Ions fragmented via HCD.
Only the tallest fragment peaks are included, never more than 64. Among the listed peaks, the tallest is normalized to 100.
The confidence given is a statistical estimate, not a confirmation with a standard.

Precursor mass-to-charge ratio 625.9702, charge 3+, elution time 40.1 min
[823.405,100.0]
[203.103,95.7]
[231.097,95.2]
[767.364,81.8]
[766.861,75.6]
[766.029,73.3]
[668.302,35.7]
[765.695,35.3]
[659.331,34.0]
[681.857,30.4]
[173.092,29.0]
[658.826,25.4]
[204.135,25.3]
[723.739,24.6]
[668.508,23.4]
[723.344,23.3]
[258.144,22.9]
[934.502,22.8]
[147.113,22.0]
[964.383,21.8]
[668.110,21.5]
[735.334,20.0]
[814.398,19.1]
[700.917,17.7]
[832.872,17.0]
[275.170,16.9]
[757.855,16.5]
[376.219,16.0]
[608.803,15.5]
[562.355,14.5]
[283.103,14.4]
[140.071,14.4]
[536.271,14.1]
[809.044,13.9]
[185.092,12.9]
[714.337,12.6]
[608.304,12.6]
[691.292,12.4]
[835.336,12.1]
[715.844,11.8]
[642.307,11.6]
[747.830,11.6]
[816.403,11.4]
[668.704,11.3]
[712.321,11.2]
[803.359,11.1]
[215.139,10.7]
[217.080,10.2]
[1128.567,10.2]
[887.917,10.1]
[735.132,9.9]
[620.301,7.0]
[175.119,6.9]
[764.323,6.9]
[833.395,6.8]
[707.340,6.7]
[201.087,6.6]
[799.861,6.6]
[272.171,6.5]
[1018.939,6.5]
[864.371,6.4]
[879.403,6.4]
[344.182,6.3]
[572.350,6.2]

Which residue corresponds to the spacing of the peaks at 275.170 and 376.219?
A residue mass of 101.048, that of threonine (T), matches the observed gap of 101.049.

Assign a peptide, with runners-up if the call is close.
TELSETSGHTQESLTAGK
Est. probability: 0.99
Alternative assignments: n/a

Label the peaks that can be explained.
{"y1": 147.113, "internal TA": 173.092, "a2": 203.103, "y2": 204.135, "internal LT": 215.139, "internal SE": 217.080, "b2": 231.097, "y3-NH3": 258.144, "y3": 275.170, "b3": 344.182, "y4": 376.219, "y10(2+)": 536.271, "y12(2+)": 608.304, "y12(2+) 13C": 608.803, "p-NH3(3+)": 620.301, "y13(2+)": 658.826, "y13(2+) 13C": 659.331, "y14-H2O(2+)": 714.337, "y14(2+)": 723.344, "y15-H2O(2+)": 757.855, "y15(2+)": 766.861, "y15(2+) 13C": 767.364, "y16-H2O(2+)": 814.398, "y8-NH3": 816.403, "y16(2+)": 823.405, "y17-NH3(2+)": 879.403, "y17(2+)": 887.917, "y11": 1128.567}

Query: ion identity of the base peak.
What appears at m/z 823.405 is y16(2+), namely the last 16 residues (LSETSGHTQESLTAGK), charge 2+.